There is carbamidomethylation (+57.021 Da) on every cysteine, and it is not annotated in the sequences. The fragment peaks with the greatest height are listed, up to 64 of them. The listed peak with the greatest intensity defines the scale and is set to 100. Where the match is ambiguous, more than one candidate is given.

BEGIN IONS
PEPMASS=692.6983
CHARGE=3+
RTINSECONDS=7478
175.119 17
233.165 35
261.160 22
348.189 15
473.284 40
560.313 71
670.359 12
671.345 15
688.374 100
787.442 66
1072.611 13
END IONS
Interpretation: FLSPEMEAVTALVQSGAVAR, probability 90%
Mods: none; Monoisotopic mass: 2075.0721 Da; Precursor mass error: +0.5 ppm; Intensity explained: 100%; Backbone bonds with an ion: 8 of 19; Protein match: Histidine ammonia-lyase (hutH, A0AAJ6ANP9); Measured neutral mass: 2075.073 Da
Ion assignments:
y(7)	688.374
y(6)	560.313
y(8)	787.442
y(5)	473.284
a(2)	233.165
b(2)	261.160
y(1)	175.119
y(7)-NH3	671.345
b(3)	348.189
y(11)	1072.611
y(7)-H2O	670.359

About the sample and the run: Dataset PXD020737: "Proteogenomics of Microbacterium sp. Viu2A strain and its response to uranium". The sample material stems from Microbacterium sp. Conditions of this sample: strain: Viu2A. The proteins had been digested by trypsin. The data come from Q Exactive HF.